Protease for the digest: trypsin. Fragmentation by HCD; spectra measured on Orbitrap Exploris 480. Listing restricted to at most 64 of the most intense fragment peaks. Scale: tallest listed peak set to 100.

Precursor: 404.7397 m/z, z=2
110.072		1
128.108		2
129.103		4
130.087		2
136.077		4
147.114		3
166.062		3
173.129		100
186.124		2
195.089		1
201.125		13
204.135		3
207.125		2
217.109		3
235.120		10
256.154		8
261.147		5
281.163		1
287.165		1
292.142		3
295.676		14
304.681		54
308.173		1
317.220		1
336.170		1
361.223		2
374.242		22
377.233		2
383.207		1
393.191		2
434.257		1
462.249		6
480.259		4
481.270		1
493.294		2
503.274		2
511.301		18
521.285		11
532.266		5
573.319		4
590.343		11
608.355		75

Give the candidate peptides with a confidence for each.
SLPHGLGK 99%

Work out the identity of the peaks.
147.114 [y_1 +K] | 204.135 [y_2 +G] | 317.220 [y_3 +L] | 374.242 [y_4 +G] | 511.301 [y_5 +H] | 256.154 [y_5 2+] | 608.355 [y_6 +P] | 304.681 [y_6 2+] | 361.223 [y_7 2+ +L] | 201.125 [b_2 +SL] | 129.103 [y_1-H2O] | 130.087 [y_1-NH3] | 186.124 [y_2-H2O] | 173.129 [a_2] | 195.089 [HG internal] | 207.125 [PH-CO internal] | 235.120 [PH internal] | 292.142 [PHG internal] | 308.173 [HGL internal] | 462.249 [PHGLG internal] | 110.072 [H immonium]

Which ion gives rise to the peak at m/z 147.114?
It is y_1 at m/z 147.114: the last residue (K), charge 1+.

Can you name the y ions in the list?
y1, y2, y3, y4, y5, y6 and y7.

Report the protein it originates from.
Large ribosomal subunit protein uL1 (rplA, A0A4P6HIM8, Solidesulfovibrio carbinolicus), residues 64 to 71.

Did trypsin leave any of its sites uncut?
No missed cleavages.